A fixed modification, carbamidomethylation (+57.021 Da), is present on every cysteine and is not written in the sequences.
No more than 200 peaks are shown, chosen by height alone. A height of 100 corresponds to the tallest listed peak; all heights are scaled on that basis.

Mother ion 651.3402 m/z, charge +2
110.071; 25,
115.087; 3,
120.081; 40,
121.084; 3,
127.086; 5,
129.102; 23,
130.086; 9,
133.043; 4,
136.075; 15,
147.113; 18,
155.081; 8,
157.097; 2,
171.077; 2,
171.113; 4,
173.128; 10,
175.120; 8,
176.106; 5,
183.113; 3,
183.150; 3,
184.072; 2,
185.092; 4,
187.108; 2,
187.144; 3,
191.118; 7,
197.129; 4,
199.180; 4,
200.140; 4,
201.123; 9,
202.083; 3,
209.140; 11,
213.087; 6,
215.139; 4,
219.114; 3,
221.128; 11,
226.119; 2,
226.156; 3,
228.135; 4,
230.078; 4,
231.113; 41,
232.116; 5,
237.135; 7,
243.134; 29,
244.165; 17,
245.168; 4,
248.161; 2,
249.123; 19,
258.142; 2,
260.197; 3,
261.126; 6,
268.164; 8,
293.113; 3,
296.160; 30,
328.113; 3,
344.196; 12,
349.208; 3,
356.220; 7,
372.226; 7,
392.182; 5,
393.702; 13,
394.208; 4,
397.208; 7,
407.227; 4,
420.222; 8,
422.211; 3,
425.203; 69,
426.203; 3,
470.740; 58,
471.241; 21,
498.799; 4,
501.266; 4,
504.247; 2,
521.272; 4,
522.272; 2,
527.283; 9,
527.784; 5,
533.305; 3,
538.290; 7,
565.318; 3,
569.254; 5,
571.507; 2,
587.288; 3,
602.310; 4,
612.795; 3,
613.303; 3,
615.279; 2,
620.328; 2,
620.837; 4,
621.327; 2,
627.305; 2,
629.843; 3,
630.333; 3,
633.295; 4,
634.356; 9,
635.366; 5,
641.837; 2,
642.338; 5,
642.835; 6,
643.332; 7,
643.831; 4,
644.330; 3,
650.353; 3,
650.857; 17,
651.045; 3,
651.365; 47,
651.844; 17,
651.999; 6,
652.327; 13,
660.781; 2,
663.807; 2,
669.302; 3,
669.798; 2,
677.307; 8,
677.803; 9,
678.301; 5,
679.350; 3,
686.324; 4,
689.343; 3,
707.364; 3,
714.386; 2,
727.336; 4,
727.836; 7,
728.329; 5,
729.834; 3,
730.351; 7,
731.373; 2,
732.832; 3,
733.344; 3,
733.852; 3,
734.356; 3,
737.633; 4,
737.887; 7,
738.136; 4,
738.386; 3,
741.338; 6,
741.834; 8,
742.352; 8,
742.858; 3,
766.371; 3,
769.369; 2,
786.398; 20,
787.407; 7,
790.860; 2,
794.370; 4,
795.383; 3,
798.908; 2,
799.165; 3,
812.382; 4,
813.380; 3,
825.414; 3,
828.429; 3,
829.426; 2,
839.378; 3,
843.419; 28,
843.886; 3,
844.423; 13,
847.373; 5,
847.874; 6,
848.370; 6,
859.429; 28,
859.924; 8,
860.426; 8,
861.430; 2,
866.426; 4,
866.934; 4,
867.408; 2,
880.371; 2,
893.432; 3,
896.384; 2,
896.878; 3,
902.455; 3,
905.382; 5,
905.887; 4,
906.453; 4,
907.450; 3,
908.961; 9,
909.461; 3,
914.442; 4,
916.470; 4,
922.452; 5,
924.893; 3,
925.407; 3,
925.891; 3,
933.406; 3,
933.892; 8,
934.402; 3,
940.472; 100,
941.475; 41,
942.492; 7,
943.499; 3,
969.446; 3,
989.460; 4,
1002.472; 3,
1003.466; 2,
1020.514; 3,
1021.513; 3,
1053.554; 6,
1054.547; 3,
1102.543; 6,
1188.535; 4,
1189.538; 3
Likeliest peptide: FTLPGPSTEGPAK
Probability: 99%
Other candidates: none found
Modified residues: none | Theoretical neutral mass: 1300.6663 Da | Matched intensity: 41% | Bond coverage: 9 of 12 | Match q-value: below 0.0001 | Organism: Mus musculus | Stretches of unproven order: F1-T2, G10-A12
Explained peaks:
- 147.113: y1
- 372.226: y4
- 501.266: y5
- 602.310: y6
- 689.343: y7
- 786.398: y8
- 393.702: y8(2+)
- 843.419: y9
- 422.211: y9(2+)
- 940.472: y10
- 470.740: y10(2+)
- 1053.554: y11
- 527.283: y11(2+)
- 249.123: b2
- 129.102: y1-18
- 130.086: y1-17
- 200.140: y2-18
- 201.123: y2-17
- 769.369: y8-17
- 825.414: y9-18
- 922.452: y10-18
- 231.113: b2-18
- 344.196: b3-18
- 221.128: a2
- 642.338: prec-18(2+)
- 127.086: internal PG-28
- 155.081: internal PG
- 157.097: internal PS-28
- 185.092: internal PS
- 187.144: internal TL-28
- 197.129: internal TL-18
- 215.139: internal TL
- 226.119: internal GPA
- 268.164: internal LPG
- 569.254: internal PGPSTE
- 120.081: imm F
- 121.084: imm F M+1
- 232.116: b2-18 M+1
- 394.208: y8(2+) M+1
- 471.241: y10(2+) M+1
- 527.784: y11(2+) M+1
- 642.835: prec-18(2+) M+1
- 643.332: prec-18(2+) M+2
- 643.831: prec-18(2+) M+3
- 787.407: y8 M+1
- 844.423: y9 M+1
- 941.475: y10 M+1

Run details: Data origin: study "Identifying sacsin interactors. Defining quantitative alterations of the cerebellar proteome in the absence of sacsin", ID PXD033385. The study's record names Homo sapiens and Mus musculus. Sample conditions: strain: C57BL/6; material: cerebellum; genotype: wild type; extract: whole tissue lysate (8 M urea); method: Orbitrap Exploris 480. Digestion: trypsin. The peptide ions were fragmented by HCD.